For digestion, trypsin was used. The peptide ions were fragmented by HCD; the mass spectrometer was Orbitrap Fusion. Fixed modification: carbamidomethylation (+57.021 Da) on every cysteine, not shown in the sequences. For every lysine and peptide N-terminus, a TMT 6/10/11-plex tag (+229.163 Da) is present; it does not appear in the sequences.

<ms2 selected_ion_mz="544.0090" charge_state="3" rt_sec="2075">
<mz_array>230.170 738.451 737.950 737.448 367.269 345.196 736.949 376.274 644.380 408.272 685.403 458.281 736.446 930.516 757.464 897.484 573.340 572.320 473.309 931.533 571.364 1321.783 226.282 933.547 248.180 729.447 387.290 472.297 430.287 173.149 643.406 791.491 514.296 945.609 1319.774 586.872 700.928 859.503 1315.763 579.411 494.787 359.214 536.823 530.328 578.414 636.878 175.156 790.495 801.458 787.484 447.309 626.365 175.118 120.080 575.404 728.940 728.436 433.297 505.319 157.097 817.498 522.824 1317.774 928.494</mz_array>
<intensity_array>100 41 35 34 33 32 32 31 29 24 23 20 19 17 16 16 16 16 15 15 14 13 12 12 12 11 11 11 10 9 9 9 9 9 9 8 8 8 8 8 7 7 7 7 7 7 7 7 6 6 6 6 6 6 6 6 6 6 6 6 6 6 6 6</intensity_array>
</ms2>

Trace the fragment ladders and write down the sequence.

With m/z 544.0090 and charge 3+, the precursor has a neutral mass of 1629.005 Da.

We read the b series from the N-terminus, starting from a proton (1.007):
b1 345.196: +344.189 = D with the terminal +229.16
b2 458.281: +113.085 = L/I
b3 571.364: +113.083 = L/I
b4 685.403: +114.039 = N
b6 897.484: +212.081 = perhaps D + P (order unknown)
The whole peptide (MH+ - H2O) lies 714.52 above the last b ion, matching perhaps K(+229.16) + K(+229.16)

These singly charged ions give only part of the sequence: DLLN[gap 212.081][gap 714.52]. Any L could be I.

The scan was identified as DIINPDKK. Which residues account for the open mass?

- PD: calculated 212.080, observed 212.081
- K(+229.16)K(+229.16): calculated 714.516, observed 714.52
Total: 1629.007 Da calculated, 1629.005 Da from the precursor.

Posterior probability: 99%
Interpreted peaks: [(376.27, "y1 +K"), (367.27, "y2^2 +K"), (945.61, "y4 +PD"), (473.31, "y4^2"), (530.33, "y5^2 +N"), (586.87, "y6^2 +I"), (345.20, "b1 +D"), (458.28, "b2 +I"), (571.36, "b3 +I"), (685.40, "b4 +N"), (897.48, "b6 +PD"), (430.29, "a2"), (230.17, "intact tag")]